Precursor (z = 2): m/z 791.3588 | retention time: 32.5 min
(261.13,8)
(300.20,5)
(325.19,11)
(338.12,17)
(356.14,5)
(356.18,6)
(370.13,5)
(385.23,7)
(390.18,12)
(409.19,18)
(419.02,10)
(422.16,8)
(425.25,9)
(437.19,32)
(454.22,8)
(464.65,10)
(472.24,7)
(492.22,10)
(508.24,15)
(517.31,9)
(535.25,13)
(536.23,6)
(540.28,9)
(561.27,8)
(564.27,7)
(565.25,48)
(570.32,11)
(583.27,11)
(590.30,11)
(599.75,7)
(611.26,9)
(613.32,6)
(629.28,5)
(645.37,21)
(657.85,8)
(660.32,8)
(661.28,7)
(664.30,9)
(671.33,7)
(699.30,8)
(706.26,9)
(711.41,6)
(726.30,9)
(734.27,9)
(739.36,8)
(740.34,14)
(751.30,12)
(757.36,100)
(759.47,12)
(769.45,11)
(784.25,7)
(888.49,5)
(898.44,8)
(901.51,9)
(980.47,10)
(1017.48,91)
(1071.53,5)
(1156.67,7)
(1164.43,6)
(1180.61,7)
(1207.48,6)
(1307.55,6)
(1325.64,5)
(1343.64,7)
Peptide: C[Pyro-carbamidomethyl]PPVQPYPPC[Carbamidomethyl]QQK
Match confidence: moderate
Observed mass: 1580.703 Da
What each peak is:
(261.13,8) ?
(300.20,5) ?
(325.19,11) internal PVQ
(338.12,17) b3
(356.14,5) ?
(356.18,6) ?
(370.13,5) ?
(385.23,7) ?
(390.18,12) ?
(409.19,18) a4
(419.02,10) ?
(422.16,8) ?
(425.25,9) ?
(437.19,32) b4
(454.22,8) ?
(464.65,10) ?
(472.24,7) ?
(492.22,10) ?
(508.24,15) ?
(517.31,9) ?
(535.25,13) ?
(536.23,6) ?
(540.28,9) ?
(561.27,8) ?
(564.27,7) ?
(565.25,48) b5
(570.32,11) ?
(583.27,11) ?
(590.30,11) ?
(599.75,7) ?
(611.26,9) internal PPC[Carbamidomethyl]QQ
(613.32,6) ?
(629.28,5) ?
(645.37,21) ?
(657.85,8) ?
(660.32,8) y5
(661.28,7) ?
(664.30,9) ?
(671.33,7) y11++
(699.30,8) ?
(706.26,9) ?
(711.41,6) ?
(726.30,9) ?
(734.27,9) ?
(739.36,8) ?
(740.34,14) y6-NH3
(751.30,12) ?
(757.36,100) y6
(759.47,12) ?
(769.45,11) ?
(784.25,7) ?
(888.49,5) ?
(898.44,8) ?
(901.51,9) ?
(980.47,10) ?
(1017.48,91) y8
(1071.53,5) ?
(1156.67,7) ?
(1164.43,6) ?
(1180.61,7) ?
(1207.48,6) ?
(1307.55,6) b11
(1325.64,5) ?
(1343.64,7) ?

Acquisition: The enzyme used for digestion was trypsin. The instrument was Q Exactive.